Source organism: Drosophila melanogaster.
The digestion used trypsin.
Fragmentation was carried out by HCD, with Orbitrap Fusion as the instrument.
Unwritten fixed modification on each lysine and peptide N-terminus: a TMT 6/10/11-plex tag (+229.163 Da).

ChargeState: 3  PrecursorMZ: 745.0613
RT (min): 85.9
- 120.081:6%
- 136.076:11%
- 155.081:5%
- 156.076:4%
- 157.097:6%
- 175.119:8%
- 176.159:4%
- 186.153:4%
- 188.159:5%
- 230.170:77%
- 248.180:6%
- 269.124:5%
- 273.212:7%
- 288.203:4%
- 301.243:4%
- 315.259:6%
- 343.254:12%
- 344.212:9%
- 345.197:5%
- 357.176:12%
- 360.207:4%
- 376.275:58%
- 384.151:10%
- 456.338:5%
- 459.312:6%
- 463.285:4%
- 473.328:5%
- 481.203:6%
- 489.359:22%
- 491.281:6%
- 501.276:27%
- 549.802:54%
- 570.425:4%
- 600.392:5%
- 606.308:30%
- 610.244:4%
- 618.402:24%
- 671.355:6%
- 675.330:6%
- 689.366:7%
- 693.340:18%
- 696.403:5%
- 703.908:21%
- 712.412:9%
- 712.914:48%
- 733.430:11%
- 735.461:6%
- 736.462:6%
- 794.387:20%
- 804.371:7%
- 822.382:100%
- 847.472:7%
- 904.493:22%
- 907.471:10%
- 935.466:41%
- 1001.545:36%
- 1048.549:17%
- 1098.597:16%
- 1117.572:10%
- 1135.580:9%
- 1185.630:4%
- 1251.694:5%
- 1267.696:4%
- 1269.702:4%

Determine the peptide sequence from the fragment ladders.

Precursor record: m/z 745.0613 | charge 3+ | neutral mass 2232.162 Da.

y series (read from the C-terminus; start 19.018, water plus a proton):
y1 376.275: +357.257 = K(+229.16)
y2 489.359: +113.084 = L/I
y3 618.402: +129.043 = E
y4 733.430: +115.028 = D
y5 847.472: +114.042 = N
y6 904.493: +57.021 = G
y7 1001.545: +97.052 = P
y8 1098.597: +97.052 = P
y9 1185.630: +87.033 = S
The whole peptide (MH+) lies 1047.54 above the last y ion, matching a gap, left open

For the b series, read from the N-terminus and start from a proton (1.007):
b1 344.212: +343.205 = N with the terminal +229.16
b2 491.281: +147.069 = F
b3 606.308: +115.027 = D
b4 693.340: +87.032 = S
b5 822.382: +129.042 = E
b6 935.466: +113.084 = L/I
b7 1048.549: +113.083 = L/I
b8 1135.580: +87.031 = S

Matched peptide: NFDSEILSPPGNDEIK. Calculated mass: 2232.168 Da. The steps do not tell L from I, so the letters chosen there are not shown by the ladders.

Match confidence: very high
Identified fragments:
376.275 → y1
489.359 → y2
618.402 → y3
733.430 → y4
847.472 → y5
904.493 → y6
1001.545 → y7
501.276 → y7²⁺
1098.597 → y8
549.802 → y8²⁺
1185.630 → y9
344.212 → b1
491.281 → b2
606.308 → b3
693.340 → b4
822.382 → b5
935.466 → b6
1048.549 → b7
1135.580 → b8
600.392 → y3-H2O
675.330 → b4-H2O
804.371 → b5-H2O
1117.572 → b8-H2O
463.285 → a2
794.387 → a5
907.471 → a6
155.081 → int(PG)
269.124 → int(PGN)
384.151 → int(PGND)
481.203 → int(PPGND)
610.244 → int(PPGNDE)
120.081 → imm(F)
230.170 → cleaved tag